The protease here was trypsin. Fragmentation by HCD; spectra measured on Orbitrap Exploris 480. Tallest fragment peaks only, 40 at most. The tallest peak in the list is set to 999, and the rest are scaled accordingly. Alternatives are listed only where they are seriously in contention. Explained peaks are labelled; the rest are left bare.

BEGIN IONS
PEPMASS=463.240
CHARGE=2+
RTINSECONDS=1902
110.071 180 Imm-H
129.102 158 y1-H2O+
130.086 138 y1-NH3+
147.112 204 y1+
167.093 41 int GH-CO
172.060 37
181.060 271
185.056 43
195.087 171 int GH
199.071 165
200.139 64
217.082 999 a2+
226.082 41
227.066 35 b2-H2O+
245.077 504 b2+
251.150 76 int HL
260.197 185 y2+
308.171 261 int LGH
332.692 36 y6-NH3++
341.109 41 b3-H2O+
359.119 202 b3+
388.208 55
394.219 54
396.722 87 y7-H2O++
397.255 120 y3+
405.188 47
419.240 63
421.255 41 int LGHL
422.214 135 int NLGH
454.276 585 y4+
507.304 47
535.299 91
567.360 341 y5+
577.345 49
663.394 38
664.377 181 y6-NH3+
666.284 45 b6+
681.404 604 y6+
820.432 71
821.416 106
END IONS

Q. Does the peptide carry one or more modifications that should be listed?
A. No, none.

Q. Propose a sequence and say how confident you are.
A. DENLGHLK
Assignment confidence: very strong
Alternative assignments: none

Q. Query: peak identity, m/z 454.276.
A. Peak at m/z 454.276, assigned y4+: the last 4 residues (GHLK), charge 1+.

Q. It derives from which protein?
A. Seed linoleate 13S-lipoxygenase-1 (LOX1.1, P08170, Glycine max), residues 243 to 250 (not unique: other genes encoding it, 3).